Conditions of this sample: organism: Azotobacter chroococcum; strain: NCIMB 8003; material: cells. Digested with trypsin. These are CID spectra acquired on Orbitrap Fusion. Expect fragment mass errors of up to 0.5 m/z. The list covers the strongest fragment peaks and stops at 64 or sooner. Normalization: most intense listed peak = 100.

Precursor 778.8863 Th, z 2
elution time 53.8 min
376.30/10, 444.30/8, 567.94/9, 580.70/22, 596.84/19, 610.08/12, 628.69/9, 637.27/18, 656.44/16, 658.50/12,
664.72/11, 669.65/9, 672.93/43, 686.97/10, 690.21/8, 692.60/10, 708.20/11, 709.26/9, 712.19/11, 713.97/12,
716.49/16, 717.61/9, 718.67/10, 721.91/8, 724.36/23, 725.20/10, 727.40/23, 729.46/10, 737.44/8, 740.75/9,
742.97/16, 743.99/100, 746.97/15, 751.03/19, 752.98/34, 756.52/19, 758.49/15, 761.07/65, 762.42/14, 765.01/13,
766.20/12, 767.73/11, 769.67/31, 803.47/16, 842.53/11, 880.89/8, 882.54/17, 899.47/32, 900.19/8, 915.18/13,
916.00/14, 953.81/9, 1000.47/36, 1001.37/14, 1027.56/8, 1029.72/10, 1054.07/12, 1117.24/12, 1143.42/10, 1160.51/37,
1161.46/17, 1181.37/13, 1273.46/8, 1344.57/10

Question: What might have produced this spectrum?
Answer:
- VLALC[+57.0215]TGDM[+15.9949]GFGATK [95%]

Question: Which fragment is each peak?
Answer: 672.93 y13++, 1160.51 y11, 1000.47 y10, 899.47 y9, 769.67 prec-H2O++, 727.40 y7, 1161.46 y11 isotope, 1001.37 y10 isotope, 658.50 b6, 842.53 y8, 376.30 y4, 729.46 y14++, 1344.57 y13, 1273.46 y12

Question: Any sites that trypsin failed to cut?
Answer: Missed cleavages: none.

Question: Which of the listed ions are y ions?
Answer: y4, y7, y8, y9, y10, y11, y12, y13 and y14.

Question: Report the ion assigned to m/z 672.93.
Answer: The m/z 672.93 peak is y13++, meaning the last 13 residues (ALCTGDMGFGATK), charge 2+.